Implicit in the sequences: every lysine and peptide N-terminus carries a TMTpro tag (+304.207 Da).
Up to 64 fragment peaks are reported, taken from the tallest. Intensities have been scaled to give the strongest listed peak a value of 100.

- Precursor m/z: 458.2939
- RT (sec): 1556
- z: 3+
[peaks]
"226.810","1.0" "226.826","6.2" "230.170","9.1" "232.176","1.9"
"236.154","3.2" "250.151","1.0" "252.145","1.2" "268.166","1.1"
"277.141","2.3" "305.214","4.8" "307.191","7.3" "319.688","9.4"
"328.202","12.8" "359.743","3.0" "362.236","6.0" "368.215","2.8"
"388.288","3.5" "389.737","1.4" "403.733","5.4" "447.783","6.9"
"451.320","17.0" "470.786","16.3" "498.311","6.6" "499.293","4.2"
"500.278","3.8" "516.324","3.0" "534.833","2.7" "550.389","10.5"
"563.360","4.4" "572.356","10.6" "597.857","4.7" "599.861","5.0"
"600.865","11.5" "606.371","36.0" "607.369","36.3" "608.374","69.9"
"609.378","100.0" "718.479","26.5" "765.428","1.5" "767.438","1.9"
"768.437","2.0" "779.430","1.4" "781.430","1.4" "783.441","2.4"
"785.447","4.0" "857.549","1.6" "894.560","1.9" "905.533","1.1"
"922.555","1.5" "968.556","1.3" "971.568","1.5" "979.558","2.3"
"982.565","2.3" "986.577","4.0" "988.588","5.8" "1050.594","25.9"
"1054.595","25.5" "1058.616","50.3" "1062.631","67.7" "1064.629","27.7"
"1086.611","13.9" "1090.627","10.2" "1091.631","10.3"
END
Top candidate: GHRPAVK 90%
Precursor error: +0.2 ppm | Matched intensity: 15% | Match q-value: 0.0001
Labelled peaks: 451.320 y1; 550.389 y2; 718.479 y4; 359.743 y4²⁺; 362.236 b1; 499.293 b2; 250.151 b2²⁺; 328.202 b3²⁺; 922.555 b6; 857.549 y5-NH3; 319.688 b3-NH3²⁺; 368.215 b4-NH3²⁺; 403.733 b5-NH3²⁺; 905.533 b6-NH3; 894.560 a6; 305.214 whole tag

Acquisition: The proteins were cleaved with trypsin. The data come from Orbitrap Fusion Lumos.